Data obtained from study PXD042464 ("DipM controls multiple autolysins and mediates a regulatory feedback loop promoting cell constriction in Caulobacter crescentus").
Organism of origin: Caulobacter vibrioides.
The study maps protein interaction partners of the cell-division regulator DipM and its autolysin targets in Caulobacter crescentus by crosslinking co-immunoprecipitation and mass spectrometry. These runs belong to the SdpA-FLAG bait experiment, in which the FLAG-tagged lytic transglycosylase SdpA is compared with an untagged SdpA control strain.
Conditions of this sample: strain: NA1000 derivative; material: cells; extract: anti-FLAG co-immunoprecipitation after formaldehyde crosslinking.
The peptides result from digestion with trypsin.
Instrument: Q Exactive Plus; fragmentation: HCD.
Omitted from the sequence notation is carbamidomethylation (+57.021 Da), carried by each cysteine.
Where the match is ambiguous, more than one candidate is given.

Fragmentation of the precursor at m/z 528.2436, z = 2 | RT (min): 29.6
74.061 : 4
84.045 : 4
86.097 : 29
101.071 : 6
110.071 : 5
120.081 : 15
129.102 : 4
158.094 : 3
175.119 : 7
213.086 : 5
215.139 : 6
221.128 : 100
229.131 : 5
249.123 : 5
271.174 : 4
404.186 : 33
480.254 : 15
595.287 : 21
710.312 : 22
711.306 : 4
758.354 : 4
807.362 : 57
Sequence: TFPDDSFAR
Assignment confidence: 0.99
Mods: none
Elemental formula: C47H66N12O16
Mass error: +0.6 ppm
Cleavages seen: 5 of 8
Species: Caulobacter vibrioides
Measured neutral mass: 1054.473 Da
Labelled peaks: y1 (175.119), y4 (480.254), y5 (595.287), y6 (710.312), y7 (807.362), y7++ (404.186), b2 (249.123), y1-NH3 (158.094), y2-NH3 (229.131), a1 (74.061), a2 (221.128), PD internal (213.086), Imm-F (120.081)